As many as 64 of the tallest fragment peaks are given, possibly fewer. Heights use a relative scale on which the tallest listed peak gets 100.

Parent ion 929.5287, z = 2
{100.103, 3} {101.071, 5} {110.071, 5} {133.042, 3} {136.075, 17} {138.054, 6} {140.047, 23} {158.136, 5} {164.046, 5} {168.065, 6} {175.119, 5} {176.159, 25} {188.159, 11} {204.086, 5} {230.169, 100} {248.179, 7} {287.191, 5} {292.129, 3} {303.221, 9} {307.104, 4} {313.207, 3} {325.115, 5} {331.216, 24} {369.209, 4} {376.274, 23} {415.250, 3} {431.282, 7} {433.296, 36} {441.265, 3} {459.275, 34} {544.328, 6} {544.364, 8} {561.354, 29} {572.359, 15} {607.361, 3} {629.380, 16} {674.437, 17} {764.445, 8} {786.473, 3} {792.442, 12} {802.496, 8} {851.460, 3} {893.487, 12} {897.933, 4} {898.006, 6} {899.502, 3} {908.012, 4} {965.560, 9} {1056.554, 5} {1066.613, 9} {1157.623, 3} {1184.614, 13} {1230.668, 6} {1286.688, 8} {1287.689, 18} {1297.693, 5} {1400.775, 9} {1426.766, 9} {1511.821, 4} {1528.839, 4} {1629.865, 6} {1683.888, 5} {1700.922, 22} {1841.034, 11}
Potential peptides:
1. [+229.1629]-TQLGYTYQIQGK[+229.1629] - confident
Mods: a TMT 6/10/11-plex tag on the N-terminus and a TMT 6/10/11-plex tag on K12; Molecular formula: C79[13C]8H138N18[15N]2O24; Theoretical neutral mass: 1857.0402 Da; Precursor error: +1.4 ppm; Matched intensity: 63%; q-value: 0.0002; Protein: Signal recognition particle subunit SRP72 (NEMVEDRAFT_v1g85930, A7RLD9); Observed mass: 1857.043 Da
Assignments:
{100.103, 3}(unknown) {101.071, 5}(imm Q) {110.071, 5}(unknown) {133.042, 3}(unknown) {136.075, 17}(imm Y) {138.054, 6}(unknown) {140.047, 23}(unknown) {158.136, 5}(unknown) {164.046, 5}(unknown) {168.065, 6}(unknown) {175.119, 5}(unknown) {176.159, 25}(unknown) {188.159, 11}(unknown) {204.086, 5}(unknown) {230.169, 100}(intact tag) {248.179, 7}(unknown) {287.191, 5}(unknown) {292.129, 3}(int YQ) {303.221, 9}(a1+) {307.104, 4}(unknown) {313.207, 3}(unknown) {325.115, 5}(unknown) {331.216, 24}(b1+) {369.209, 4}(unknown) {376.274, 23}(y1+) {415.250, 3}(unknown) {431.282, 7}(a2+) {433.296, 36}(y2+) {441.265, 3}(b2-H2O+) {459.275, 34}(b2+) {544.328, 6}(y3-NH3+) {544.364, 8}(a3+) {561.354, 29}(y3+) {572.359, 15}(b3+) {607.361, 3}(unknown) {629.380, 16}(b4+) {674.437, 17}(y4+) {764.445, 8}(a5+) {786.473, 3}(unknown) {792.442, 12}(b5+) {802.496, 8}(y5+) {851.460, 3}(unknown) {893.487, 12}(b6+) {897.933, 4}(unknown) {898.006, 6}(unknown) {899.502, 3}(unknown) {908.012, 4}(unknown) {965.560, 9}(y6+) {1056.554, 5}(b7+) {1066.613, 9}(y7+) {1157.623, 3}(unknown) {1184.614, 13}(b8+) {1230.668, 6}(unknown) {1286.688, 8}(y9+) {1287.689, 18}(unknown) {1297.693, 5}(b9+) {1400.775, 9}(unknown) {1426.766, 9}(unknown) {1511.821, 4}(unknown) {1528.839, 4}(unknown) {1629.865, 6}(unknown) {1683.888, 5}(unknown) {1700.922, 22}(unknown) {1841.034, 11}(unknown)

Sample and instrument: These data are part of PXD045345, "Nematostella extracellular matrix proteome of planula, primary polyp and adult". The sample originates from Nematostella vectensis. Conditions of this sample: material: decellularized mesoglea (extracellular matrix). Proteolytic enzyme: trypsin. Measured on Q Exactive.